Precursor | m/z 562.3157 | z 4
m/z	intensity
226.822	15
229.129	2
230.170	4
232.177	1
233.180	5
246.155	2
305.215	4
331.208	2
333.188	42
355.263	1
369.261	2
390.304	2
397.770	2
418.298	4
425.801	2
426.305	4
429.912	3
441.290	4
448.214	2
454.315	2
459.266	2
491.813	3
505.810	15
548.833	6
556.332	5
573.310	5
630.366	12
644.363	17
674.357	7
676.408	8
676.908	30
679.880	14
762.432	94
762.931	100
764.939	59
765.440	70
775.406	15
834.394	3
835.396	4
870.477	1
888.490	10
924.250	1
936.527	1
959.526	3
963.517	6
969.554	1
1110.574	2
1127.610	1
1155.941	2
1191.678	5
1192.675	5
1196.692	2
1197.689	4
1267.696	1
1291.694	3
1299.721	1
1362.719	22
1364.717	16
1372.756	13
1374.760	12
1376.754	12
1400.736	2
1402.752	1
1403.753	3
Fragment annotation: 331.208 y3; 459.266 y4; 573.310 y5; 674.357 y6; 775.406 y7; 888.490 y8; 959.526 y9; 369.261 b1^2; 397.770 b2^2; 441.290 b3^2; 505.810 b4^2; 644.363 b6^2; 679.880 b7^2; 870.477 y8-H2O; 305.215 tag ion
Best hit: [TMTpro]-K[TMTpro]GSENYALTTNQGVR
Posterior probability: 90%
PTMs: a TMTpro tag on the N-terminus and a TMTpro tag on K1; Monoisotopic mass: 2245.2312 Da; Precursor error: +1.1 ppm; Intensity explained: 15%; Precursor neutral mass: 2245.234 Da

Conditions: Proteins were subjected to digestion with trypsin. Data acquired on Orbitrap Fusion Lumos.